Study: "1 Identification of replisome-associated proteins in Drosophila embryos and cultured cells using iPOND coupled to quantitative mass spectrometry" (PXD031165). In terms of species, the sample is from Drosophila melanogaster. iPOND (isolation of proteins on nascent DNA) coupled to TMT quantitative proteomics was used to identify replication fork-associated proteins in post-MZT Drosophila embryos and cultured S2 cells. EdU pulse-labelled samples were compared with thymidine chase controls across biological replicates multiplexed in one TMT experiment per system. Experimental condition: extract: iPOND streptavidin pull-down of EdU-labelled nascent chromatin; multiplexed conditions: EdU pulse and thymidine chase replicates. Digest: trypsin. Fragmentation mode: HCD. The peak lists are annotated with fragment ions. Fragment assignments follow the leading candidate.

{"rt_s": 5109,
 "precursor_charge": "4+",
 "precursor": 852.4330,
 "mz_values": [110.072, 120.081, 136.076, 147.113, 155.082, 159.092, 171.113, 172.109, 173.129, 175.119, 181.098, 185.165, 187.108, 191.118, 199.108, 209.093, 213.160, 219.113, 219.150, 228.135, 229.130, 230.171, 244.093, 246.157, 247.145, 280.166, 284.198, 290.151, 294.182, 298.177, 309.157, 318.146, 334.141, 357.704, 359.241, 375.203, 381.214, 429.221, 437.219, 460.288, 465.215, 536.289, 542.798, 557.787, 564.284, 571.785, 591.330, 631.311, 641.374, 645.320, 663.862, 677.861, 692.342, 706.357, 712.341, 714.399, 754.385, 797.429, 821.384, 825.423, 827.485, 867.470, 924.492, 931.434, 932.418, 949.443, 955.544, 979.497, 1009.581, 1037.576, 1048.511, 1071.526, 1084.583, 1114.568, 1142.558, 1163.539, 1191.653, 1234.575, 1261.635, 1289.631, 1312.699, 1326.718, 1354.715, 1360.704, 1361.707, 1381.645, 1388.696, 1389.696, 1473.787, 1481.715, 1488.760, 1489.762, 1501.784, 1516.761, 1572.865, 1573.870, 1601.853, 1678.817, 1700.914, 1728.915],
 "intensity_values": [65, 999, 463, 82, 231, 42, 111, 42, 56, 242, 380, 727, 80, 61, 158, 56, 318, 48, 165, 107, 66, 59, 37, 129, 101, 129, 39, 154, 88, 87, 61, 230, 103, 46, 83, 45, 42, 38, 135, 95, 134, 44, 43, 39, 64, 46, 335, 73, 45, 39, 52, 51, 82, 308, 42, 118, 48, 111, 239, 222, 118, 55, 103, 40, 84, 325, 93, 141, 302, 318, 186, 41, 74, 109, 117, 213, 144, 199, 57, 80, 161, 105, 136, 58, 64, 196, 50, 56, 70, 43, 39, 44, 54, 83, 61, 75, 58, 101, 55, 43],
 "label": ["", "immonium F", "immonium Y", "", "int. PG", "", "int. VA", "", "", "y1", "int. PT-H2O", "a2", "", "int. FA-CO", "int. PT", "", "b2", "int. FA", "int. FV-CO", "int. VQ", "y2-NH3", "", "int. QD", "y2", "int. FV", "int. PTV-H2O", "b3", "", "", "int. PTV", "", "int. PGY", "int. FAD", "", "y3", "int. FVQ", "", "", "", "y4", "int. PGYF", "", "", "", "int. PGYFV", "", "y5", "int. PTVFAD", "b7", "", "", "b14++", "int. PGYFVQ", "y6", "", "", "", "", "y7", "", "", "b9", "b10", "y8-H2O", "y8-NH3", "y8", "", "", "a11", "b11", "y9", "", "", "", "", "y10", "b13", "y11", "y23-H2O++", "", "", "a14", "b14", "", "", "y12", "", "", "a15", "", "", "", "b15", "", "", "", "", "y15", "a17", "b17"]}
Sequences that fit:
1. LVAGGSRPEGLPGYFVQPTVFADVQDDMTIAR (firm, 99%)
Precursor error: +0.0 ppm; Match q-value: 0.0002; Residues whose order the peaks leave open: L1-V2, G4-R7, P8-E9, P12-G13, V16-Q17, P18-V20